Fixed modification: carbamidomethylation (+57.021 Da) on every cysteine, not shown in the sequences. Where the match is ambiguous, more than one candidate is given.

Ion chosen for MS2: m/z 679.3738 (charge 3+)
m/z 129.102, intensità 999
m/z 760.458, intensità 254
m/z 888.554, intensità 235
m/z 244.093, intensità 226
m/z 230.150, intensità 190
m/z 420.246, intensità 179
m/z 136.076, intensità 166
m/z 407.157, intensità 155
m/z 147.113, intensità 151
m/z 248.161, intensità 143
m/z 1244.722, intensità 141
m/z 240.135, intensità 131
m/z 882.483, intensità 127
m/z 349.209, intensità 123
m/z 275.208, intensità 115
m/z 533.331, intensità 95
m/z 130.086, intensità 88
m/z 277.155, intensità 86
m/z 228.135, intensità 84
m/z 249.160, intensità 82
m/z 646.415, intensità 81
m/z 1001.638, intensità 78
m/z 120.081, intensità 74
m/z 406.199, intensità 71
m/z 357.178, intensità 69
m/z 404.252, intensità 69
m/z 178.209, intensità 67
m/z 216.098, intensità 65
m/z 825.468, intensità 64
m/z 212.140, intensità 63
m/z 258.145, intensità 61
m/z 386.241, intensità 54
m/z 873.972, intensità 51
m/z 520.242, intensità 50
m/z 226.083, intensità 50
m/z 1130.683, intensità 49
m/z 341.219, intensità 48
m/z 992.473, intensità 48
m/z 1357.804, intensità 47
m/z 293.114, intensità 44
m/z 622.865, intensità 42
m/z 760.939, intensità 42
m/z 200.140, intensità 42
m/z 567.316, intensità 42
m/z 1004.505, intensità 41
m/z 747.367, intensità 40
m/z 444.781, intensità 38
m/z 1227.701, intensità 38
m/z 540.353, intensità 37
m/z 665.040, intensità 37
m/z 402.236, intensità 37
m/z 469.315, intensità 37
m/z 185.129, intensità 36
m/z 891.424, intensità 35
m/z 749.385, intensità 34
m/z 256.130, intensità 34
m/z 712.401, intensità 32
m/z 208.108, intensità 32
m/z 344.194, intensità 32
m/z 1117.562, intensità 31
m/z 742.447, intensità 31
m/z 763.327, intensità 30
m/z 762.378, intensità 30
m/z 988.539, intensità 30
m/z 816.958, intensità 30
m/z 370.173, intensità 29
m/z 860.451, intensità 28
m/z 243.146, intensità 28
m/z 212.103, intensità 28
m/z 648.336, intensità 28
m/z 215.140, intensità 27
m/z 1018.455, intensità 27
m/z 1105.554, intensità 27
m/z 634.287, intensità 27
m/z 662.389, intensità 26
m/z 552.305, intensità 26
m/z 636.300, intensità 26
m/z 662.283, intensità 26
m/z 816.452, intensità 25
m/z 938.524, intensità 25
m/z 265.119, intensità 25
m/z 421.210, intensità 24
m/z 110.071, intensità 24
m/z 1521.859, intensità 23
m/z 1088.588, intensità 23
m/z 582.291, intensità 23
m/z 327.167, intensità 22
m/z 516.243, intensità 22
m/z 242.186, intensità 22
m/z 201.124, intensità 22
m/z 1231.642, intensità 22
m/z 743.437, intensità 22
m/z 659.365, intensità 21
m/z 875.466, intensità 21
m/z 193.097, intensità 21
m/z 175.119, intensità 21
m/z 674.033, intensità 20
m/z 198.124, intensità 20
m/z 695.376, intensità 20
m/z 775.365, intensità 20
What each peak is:
mz,ion
129.102,y1-H2O
130.086,y1-NH3
136.076,Imm-Y
147.113,y1
230.150,y2-H2O
248.161,y2
341.219,internal-NLI
349.209,y3
357.178,internal-INE
402.236,y4-H2O
406.199,internal-EYI
407.157,internal-NEY
420.246,y4
444.781,y8^2
469.315,internal-IKNL
520.242,internal-NEYI
533.331,y5
622.865,y11^2
646.415,y6
742.447,y7-H2O
743.437,y7-NH3
760.458,y7
760.939,y13^2
816.452,y14-H2O^2
816.958,y14-H2O^2 iso1
825.468,y14^2
873.972,y15-NH3^2
882.483,y15^2
888.554,y8
1001.638,y9
1130.683,y10
1227.701,y11-NH3
1244.722,y11
1357.804,y12
Likeliest peptide: [Acetyl]-TKNEYINEIKNLIATTK with an M+1 precursor (80%); alternatively [Acetyl]-TKN[Deamidated]EYINEIKNLIATTK (10%)
Neutral mass: 2035.100 Da (M+1 peak)

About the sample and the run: Derived from Borreliella burgdorferi. Sample conditions: run type: fraction series; strain: B31-5A4; extract: total proteome, high pH reversed-phase fractionation; fraction: fraction 13.